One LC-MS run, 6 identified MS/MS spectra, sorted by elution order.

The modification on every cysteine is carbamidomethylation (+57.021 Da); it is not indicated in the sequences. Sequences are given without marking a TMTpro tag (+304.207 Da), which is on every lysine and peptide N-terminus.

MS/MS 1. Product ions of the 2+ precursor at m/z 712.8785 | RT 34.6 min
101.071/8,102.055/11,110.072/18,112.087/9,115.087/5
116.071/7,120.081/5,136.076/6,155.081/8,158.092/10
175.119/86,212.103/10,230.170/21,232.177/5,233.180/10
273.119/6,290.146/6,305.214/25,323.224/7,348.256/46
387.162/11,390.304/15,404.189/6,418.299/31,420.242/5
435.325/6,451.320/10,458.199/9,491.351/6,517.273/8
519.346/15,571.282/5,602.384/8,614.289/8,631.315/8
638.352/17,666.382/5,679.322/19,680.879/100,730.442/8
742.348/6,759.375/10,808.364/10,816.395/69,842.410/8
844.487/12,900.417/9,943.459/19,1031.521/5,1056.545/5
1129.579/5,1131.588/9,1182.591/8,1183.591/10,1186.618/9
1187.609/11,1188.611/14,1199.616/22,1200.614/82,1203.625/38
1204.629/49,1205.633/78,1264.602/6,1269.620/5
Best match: LTM[Oxidation]QNLNDR
Probability: 0.95
Other possibilities: nothing close
What each peak is: {"175.12": "y1 +R", "290.15": "y2 +D", "404.19": "y3 +N", "517.27": "y4 +L", "631.32": "y5 +N", "759.38": "y6 +Q", "418.30": "b1 +L", "519.35": "b2 +T", "666.38": "b3 +M[Oxidation]", "158.09": "y1-NH3", "273.12": "y2-NH3", "387.16": "y3-NH3", "614.29": "y5-NH3", "742.35": "y6-NH3", "842.41": "y7-CH4SO", "943.46": "y8-CH4SO", "602.38": "b3-CH4SO", "730.44": "b4-CH4SO", "844.49": "b5-CH4SO", "390.30": "a1", "491.35": "a2", "680.88": "parent-CH4SO(2+)", "101.07": "imm Q", "112.09": "imm R-NH3", "305.21": "intact tag"}

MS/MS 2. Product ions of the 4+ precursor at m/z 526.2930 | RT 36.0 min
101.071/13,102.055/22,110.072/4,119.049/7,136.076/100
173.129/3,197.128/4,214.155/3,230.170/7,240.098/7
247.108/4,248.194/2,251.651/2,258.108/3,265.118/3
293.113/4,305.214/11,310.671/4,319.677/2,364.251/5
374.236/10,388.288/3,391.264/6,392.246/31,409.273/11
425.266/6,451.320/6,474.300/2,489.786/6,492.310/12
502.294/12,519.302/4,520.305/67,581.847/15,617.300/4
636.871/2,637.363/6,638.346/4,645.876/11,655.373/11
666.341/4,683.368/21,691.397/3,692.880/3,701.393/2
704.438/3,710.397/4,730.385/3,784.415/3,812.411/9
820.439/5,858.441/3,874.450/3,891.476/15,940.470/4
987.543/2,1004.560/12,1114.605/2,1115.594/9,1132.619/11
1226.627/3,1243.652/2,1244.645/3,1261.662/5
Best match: SQYEQLAEQNRK
Probability: 0.99
Other possibilities: nothing close
What each peak is: {"451.32": "y1 +K", "425.27": "y4(2+) +QNR", "489.79": "y5(2+) +E", "581.85": "y7(2+) +LA", "645.88": "y8(2+) +Q", "710.40": "y9(2+) +E", "392.25": "b1 +S", "520.31": "b2 +Q", "683.37": "b3 +Y", "812.41": "b4 +E", "940.47": "b5 +Q", "704.44": "y3-NH3", "636.87": "y8-H2O(2+)", "637.36": "y8-NH3(2+)", "701.39": "y9-H2O(2+)", "502.29": "b2-H2O", "666.34": "b3-NH3", "364.25": "a1", "492.31": "a2", "655.37": "a3", "784.42": "a4", "240.10": "int EQ-H2O", "258.11": "int EQ", "265.12": "int YE-CO", "293.11": "int YE", "101.07": "imm Q", "102.06": "imm E", "136.08": "imm Y", "305.21": "intact tag"}

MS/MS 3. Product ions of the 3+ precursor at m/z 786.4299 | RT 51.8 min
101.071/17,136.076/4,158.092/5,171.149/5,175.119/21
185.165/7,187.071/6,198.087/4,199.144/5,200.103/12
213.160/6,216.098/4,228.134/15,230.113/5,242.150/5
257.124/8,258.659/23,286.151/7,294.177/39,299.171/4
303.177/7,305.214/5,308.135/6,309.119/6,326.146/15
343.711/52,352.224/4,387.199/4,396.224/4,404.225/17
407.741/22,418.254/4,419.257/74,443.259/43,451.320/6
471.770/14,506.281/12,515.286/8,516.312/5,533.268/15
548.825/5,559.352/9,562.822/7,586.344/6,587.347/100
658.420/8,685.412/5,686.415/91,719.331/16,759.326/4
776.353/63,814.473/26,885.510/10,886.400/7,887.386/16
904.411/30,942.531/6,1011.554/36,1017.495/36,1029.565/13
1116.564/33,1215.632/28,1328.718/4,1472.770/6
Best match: NPAVQAGSIVVLQGGEETQR
Probability: 0.99
Other possibilities: nothing close
What each peak is: {"175.12": "y1 +R", "303.18": "y2 +Q", "404.23": "y3 +T", "533.27": "y4 +E", "719.33": "y6 +GE", "776.35": "y7 +G", "904.41": "y8 +Q", "1017.50": "y9 +L", "1116.56": "y10 +V", "1215.63": "y11 +V", "1328.72": "y12 +I", "1472.77": "y14 +GS", "419.26": "b1 +N", "516.31": "b2 +P", "587.35": "b3 +A", "686.42": "b4 +V", "814.47": "b5 +Q", "885.51": "b6 +A", "942.53": "b7 +G", "1029.57": "b8 +S", "158.09": "y1-NH3", "286.15": "y2-NH3", "387.20": "y3-NH3", "759.33": "y7-NH3", "886.40": "y8-H2O", "887.39": "y8-NH3", "1011.55": "b8-H2O", "559.35": "a3", "658.42": "a4", "171.15": "int VV-CO", "185.17": "int IV-CO", "187.07": "int GE", "198.09": "int AGS-H2O", "199.14": "int VV", "200.10": "int QA", "213.16": "int IV", "216.10": "int AGS", "228.13": "int VQ", "230.11": "int TQ", "242.15": "int LQ", "257.12": "int QAG", "299.17": "int AVQ", "396.22": "int PAVQ", "101.07": "imm Q", "305.21": "intact tag"}

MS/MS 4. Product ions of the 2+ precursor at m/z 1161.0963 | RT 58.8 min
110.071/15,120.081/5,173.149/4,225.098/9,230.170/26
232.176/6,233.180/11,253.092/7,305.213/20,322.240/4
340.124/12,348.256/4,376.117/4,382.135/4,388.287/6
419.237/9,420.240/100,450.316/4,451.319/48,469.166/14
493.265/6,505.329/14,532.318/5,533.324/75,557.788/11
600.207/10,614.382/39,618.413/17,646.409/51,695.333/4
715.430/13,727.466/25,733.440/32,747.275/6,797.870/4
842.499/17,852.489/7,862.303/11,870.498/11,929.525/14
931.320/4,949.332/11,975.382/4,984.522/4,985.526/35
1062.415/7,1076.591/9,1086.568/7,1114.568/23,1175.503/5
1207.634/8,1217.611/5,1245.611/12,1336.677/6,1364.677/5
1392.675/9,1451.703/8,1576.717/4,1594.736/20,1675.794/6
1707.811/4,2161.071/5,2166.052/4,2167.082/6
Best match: DLISHDEMFSDIYK
Probability: 0.90
Other possibilities: nothing close
What each peak is: {"451.32": "y1 +K", "614.38": "y2 +Y", "727.47": "y3 +I", "842.50": "y4 +D", "929.53": "y5 +S", "1076.59": "y6 +F", "1207.63": "y7 +M", "1336.68": "y8 +E", "1451.70": "y9 +D", "1675.79": "y11 +SH", "420.24": "b1 +D", "533.32": "b2 +L", "646.41": "b3 +I", "733.44": "b4 +S", "870.50": "b5 +H", "985.53": "b6 +D", "1114.57": "b7 +E", "557.79": "b7(2+)", "1245.61": "b8 +M", "1392.68": "b9 +F", "1594.74": "b11 +SD", "797.87": "b11(2+)", "1707.81": "b12 +I", "715.43": "b4-H2O", "852.49": "b5-H2O", "1576.72": "b11-H2O", "505.33": "a2", "618.41": "a3", "1086.57": "a7", "1217.61": "a8", "1364.68": "a9", "225.10": "int SH", "253.09": "int HD", "340.12": "int SHD", "376.12": "int DEM", "382.14": "int HDE", "469.17": "int SHDE", "110.07": "imm H", "120.08": "imm F", "305.21": "intact tag"}

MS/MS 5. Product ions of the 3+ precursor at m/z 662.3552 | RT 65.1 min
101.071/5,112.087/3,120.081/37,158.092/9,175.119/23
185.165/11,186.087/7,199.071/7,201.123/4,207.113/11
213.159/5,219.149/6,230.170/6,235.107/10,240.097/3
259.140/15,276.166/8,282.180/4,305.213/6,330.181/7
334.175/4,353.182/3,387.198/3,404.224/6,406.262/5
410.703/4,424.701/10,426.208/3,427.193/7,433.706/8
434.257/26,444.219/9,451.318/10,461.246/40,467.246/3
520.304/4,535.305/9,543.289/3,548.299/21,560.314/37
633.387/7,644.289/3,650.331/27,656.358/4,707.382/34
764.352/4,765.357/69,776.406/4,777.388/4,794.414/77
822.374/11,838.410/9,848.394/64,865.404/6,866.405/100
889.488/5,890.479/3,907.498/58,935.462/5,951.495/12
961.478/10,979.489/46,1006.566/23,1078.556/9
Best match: ETDDTLVLSFVGQTR
Probability: 0.99
Other possibilities: nothing close
What each peak is: {"175.12": "y1 +R", "276.17": "y2 +T", "404.22": "y3 +Q", "461.25": "y4 +G", "560.31": "y5 +V", "707.38": "y6 +F", "794.41": "y7 +S", "907.50": "y8 +L", "1006.57": "y9 +V", "776.41": "y14(2+)", "434.26": "b1 +E", "535.31": "b2 +T", "650.33": "b3 +D", "765.36": "b4 +D", "866.41": "b5 +T", "979.49": "b6 +L", "1078.56": "b7 +V", "158.09": "y1-NH3", "259.14": "y2-NH3", "387.20": "y3-NH3", "444.22": "y4-NH3", "543.29": "y5-NH3", "777.39": "y7-NH3", "889.49": "y8-H2O", "890.48": "y8-NH3", "848.39": "b5-H2O", "961.48": "b6-H2O", "406.26": "a1", "838.41": "a5", "951.50": "a6", "185.17": "int LV-CO", "186.09": "int GQ", "201.12": "int LS", "207.11": "int SF-CO", "213.16": "int LV", "235.11": "int SF", "334.18": "int SFV", "101.07": "imm Q", "112.09": "imm R-NH3", "120.08": "imm F", "305.21": "intact tag"}

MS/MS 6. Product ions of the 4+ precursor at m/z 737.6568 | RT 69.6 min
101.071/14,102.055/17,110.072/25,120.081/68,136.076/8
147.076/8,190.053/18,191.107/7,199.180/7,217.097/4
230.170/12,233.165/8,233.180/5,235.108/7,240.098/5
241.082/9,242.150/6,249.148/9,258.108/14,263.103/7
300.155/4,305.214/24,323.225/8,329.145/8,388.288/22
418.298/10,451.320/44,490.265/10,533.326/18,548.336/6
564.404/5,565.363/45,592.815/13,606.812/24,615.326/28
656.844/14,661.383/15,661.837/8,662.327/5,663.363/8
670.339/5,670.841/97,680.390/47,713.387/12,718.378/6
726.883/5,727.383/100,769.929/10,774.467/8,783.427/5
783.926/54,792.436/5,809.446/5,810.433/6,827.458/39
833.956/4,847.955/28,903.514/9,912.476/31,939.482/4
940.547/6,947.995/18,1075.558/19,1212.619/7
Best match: IDQLEGDHQLIQEALIFDNK
Probability: 0.99
Other possibilities: nothing close
What each peak is: {"451.32": "y1 +K", "565.36": "y2 +N", "680.39": "y3 +D", "827.46": "y4 +F", "940.55": "y5 +I", "663.36": "y14(3+)", "418.30": "b1 +I", "533.33": "b2 +D", "661.38": "b3 +Q", "774.47": "b4 +L", "903.51": "b5 +E", "1075.56": "b7 +GD", "1212.62": "b8 +H", "606.81": "b8(2+)", "670.84": "b9(2+) +Q", "727.38": "b10(2+) +L", "783.93": "b11(2+) +I", "847.96": "b12(2+) +Q", "912.48": "b13(2+) +E", "948.00": "b14(2+) +A", "548.34": "y2-NH3", "809.45": "y4-H2O", "810.43": "y4-NH3", "661.84": "b9-H2O(2+)", "662.33": "b9-NH3(2+)", "718.38": "b10-H2O(2+)", "939.48": "b14-NH3(2+)", "235.11": "int FD-CO", "240.10": "int QE-H2O", "242.15": "int QL", "258.11": "int QE", "263.10": "int FD", "300.16": "int LEG", "329.15": "int QEA", "101.07": "imm Q", "102.06": "imm E", "110.07": "imm H", "120.08": "imm F", "305.21": "intact tag"}

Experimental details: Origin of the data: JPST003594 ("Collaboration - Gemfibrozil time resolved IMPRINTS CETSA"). The sample material stems from Homo sapiens. Time-resolved IMPRINTS-CETSA (thermal shift proteomics) study of PC3 prostate cancer cells treated with 1 mM gemfibrozil, to find proteins whose thermal stability changes over time after treatment. DMSO control and four treatment times (30 min, 2 h, 6 h, 12 h) in three biological replicates were TMT16-multiplexed per heating temperature and fractionated before LC-MS. Recorded for this sample: strain: PC3; fraction: 8. The proteins had been digested by trypsin. Instrument used: Q Exactive. Fragmentation used: HCD.